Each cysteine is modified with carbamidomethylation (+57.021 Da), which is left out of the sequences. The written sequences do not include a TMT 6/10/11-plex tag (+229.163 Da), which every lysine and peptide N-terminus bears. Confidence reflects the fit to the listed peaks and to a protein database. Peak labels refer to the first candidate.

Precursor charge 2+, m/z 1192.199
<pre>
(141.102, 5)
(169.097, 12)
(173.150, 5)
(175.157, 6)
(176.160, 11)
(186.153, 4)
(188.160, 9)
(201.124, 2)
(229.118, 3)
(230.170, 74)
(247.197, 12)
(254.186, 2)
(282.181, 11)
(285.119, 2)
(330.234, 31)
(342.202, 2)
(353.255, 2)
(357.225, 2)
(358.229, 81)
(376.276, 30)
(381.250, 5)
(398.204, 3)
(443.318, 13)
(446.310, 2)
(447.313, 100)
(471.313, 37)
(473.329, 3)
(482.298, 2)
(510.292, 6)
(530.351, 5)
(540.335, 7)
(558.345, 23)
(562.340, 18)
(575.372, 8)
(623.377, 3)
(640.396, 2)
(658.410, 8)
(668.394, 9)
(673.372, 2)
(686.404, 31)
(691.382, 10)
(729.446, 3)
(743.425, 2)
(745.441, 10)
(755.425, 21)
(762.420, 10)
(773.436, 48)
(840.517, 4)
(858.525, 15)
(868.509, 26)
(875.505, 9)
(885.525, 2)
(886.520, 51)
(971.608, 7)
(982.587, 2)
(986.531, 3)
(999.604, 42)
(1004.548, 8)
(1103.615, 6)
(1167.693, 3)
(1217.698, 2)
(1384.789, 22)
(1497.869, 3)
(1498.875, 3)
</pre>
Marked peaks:
376.28 y1
447.31 y2
562.34 y3
691.38 y4
762.42 y5
875.51 y6
1004.55 y7
1103.62 y8
1384.79 y11
1497.87 y12
358.23 b1
471.31 b2
558.35 b3
686.40 b4
773.44 b5
886.52 b6
999.60 b7
1167.69 b9
673.37 y4-H2O
986.53 y7-H2O
540.34 b3-H2O
668.39 b4-H2O
755.43 b5-H2O
868.51 b6-H2O
982.59 b7-NH3
330.23 a1
443.32 a2
530.35 a3
658.41 a4
745.44 a5
858.53 a6
971.61 a7
141.10 int PA-CO
169.10 int PA
201.12 int LS
229.12 int VE
282.18 int LPA
342.20 int IVE
381.25 int PAIV
510.29 int PAIVE
623.38 int PAIVEL
230.17 intact tag
1498.88 y12 iso1
Likeliest peptide: QLSQSLLPAIVELAEDAK
Confidence: near certain, 99%
Modified residues: only the fixed ones
Calculated monoisotopic mass: 2382.3776 Da
Share of listed intensity explained: 90%
Precursor neutral mass: 2382.383 Da
Residues the ladder does not order: P8-A9

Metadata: Origin (species): Mus musculus. Sample conditions: strain: C57BL/6 background; material: tibialis anterior muscle; health: mixed: healthy and Duchenne muscular dystrophy models; time: 16 weeks of age; multiplexed genotypes: wild type, mdx, mdx52 (3 mice each); fraction: IEF fraction 34. Digestion of the proteins employed trypsin. MS2 spectra: HCD, acquired on Q Exactive.